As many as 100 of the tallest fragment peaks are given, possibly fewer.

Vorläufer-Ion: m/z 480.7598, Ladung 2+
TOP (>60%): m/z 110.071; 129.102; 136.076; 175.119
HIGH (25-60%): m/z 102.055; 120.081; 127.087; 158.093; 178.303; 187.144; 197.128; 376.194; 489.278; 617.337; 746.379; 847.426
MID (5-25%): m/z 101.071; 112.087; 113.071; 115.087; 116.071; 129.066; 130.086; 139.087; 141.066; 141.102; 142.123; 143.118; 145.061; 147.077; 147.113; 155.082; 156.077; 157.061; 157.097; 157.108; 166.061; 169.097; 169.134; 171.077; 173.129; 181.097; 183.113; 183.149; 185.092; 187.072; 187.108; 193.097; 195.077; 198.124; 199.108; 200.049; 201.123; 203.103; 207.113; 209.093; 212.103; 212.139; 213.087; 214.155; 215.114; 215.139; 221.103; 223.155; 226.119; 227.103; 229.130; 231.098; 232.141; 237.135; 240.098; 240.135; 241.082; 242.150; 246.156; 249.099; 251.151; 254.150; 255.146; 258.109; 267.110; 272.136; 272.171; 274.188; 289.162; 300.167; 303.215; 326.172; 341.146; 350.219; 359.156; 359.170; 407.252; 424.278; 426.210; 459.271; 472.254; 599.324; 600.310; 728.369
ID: ITEQLSGGR
Estimated confidence: secure
Calculated monoisotopic mass: 959.5036 Da | Mass error: +1.5 ppm | Share of listed intensity explained: 39% | Bonds covered: 8 of 8 | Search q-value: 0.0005 | Precursor neutral mass: 959.505 Da
Ion assignments: 101.07 [imm(Q)]; 102.06 [imm(E)]; 112.09 [imm(R-NH3)]; 157.11 [y1-H2O]; 158.09 [y1-NH3]; 175.12 [y1]; 187.14 [a2]; 197.13 [b2-H2O]; 215.11 [y2-NH3]; 215.14 [b2]; 232.14 [y2]; 272.14 [y3-NH3]; 289.16 [y3]; 300.17 [y6-H2O^2+]; 326.17 [b3-H2O]; 341.15 [TEQ-H2O internal]; 359.16 [TEQ internal]; 359.17 [y4-NH3]; 376.19 [y4]; 489.28 [y5]; 599.32 [y6-H2O]; 600.31 [y6-NH3]; 617.34 [y6]; 728.37 [y7-H2O]; 746.38 [y7]; 847.43 [y8]

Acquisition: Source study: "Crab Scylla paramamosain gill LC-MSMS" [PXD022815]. Origin (species): Scylla paramamosain. Enzyme used for proteolysis: trypsin. Instrument: Orbitrap Fusion Lumos, HCD.